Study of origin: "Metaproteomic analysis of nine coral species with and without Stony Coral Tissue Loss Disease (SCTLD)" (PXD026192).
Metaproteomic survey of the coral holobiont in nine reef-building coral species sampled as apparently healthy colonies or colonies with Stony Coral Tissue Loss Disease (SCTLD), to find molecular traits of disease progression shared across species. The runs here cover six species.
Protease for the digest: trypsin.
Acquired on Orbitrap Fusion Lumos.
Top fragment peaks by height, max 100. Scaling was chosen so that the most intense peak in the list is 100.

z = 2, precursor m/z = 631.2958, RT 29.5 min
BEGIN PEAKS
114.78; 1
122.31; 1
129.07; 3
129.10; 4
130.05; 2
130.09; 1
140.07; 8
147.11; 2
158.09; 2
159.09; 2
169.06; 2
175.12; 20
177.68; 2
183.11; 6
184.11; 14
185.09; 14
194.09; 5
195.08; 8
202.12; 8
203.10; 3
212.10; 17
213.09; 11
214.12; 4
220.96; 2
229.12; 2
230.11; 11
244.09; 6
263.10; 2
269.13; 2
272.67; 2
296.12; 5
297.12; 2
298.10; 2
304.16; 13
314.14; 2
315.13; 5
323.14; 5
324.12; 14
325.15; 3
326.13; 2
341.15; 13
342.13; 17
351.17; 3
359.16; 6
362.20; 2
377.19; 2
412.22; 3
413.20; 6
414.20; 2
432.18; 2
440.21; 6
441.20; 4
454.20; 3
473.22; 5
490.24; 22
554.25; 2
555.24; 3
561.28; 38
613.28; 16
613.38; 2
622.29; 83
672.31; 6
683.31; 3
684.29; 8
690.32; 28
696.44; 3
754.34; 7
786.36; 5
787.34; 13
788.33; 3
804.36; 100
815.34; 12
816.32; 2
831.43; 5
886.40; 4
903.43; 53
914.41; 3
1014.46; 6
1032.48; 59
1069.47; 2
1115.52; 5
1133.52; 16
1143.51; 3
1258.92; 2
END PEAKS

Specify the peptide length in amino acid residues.
Peptide length = 10 residues.

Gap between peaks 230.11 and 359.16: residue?
Observed 129.05, residue mass 129.04, matched to glutamate (E).

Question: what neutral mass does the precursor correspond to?
The calculation (m/z − 1.00728) × 2 returns 1260.577 Da.

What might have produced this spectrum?
* QTEVNEAWER (firm, 99%)

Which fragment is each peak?
y1-NH3: 158.09
imm. W: 159.09
y1: 175.12
a2: 202.12
b2-H2O: 212.10
b2-NH3: 213.09
int VN: 214.12
int EV: 229.12
b2: 230.11
int NE: 244.09
int NEA-H2O: 297.12
y2: 304.16
int NEA: 315.13
b3-H2O: 341.15
b3-NH3: 342.13
b3: 359.16
int VNEA: 414.20
b4-H2O: 440.21
b4-NH3: 441.20
y3-NH3: 473.22
y3: 490.24
b5-H2O: 554.25
b5-NH3: 555.24
y4: 561.28
p-H2O^2: 622.29
y5-H2O: 672.31
b6-H2O: 683.31
b6-NH3: 684.29
y5: 690.32
b7-H2O: 754.34
y6-H2O: 786.36
y6-NH3: 787.34
y6: 804.36
y7-NH3: 886.40
y7: 903.43
y8-H2O: 1014.46
y8: 1032.48
b9-H2O: 1069.47
y9-H2O: 1115.52
y9: 1133.52

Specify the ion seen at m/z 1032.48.
m/z 1032.48, ion y8, the last 8 residues (EVNEAWER), charge 1+.

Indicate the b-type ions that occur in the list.
b2 and b3.

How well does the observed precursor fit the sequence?
m/z (calc) = 631.2940; error = +2.8 ppm.